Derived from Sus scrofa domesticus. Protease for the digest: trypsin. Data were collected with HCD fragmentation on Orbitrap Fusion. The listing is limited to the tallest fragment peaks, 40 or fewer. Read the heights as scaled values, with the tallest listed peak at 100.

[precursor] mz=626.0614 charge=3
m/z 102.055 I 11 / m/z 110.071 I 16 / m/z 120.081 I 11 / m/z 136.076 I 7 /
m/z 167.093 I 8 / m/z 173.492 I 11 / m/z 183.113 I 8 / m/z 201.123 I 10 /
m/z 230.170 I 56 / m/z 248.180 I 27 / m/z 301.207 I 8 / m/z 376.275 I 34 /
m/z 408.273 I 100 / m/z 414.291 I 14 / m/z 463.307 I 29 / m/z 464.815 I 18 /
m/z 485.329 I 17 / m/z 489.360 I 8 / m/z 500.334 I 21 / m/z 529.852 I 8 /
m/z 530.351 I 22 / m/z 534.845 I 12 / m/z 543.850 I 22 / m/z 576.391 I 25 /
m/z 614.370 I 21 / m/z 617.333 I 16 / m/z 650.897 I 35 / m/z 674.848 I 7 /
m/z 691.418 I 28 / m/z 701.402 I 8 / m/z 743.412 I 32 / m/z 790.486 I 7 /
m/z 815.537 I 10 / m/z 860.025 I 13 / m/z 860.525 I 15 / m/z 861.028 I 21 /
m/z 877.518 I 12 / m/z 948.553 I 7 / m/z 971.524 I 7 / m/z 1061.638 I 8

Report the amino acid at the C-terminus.
Lysine, K.

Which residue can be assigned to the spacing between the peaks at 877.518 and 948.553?
The residue matching the gap of 71.035 is alanine (A), residue mass 71.037.

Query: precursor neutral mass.
That works out to 1875.162 Da: (m/z − 1.00728) × 3.

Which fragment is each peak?
408.27: b3(2+), 230.17: tag ion, 650.90: b8(2+), 376.28: y1, 463.31: y2, 691.42: y4, 576.39: y3, 543.85: b6(2+), 500.33: b5(2+), 464.82: b4(2+), 877.52: y6, 534.85: b6-H2O(2+), 201.12: internal-LS, 815.54: b3, 183.11: internal-LS-H2O, 1061.64: y8, 790.49: y5, 948.55: y7

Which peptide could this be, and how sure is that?
(+229.16)-K(+229.16)LDLASVDLSK(+229.16)
Match confidence: 0.99
Other contenders: none
Probable co-eluting peptide: (+229.16)-ALAEEVEVQDGPNEDGEM(+15.99)FMRPGK(+229.16)/5 at m/z 625.31, with 414.29: b2, 485.33: b3, 530.35: y3, 614.37: b4, 743.41: b5, 971.52: b7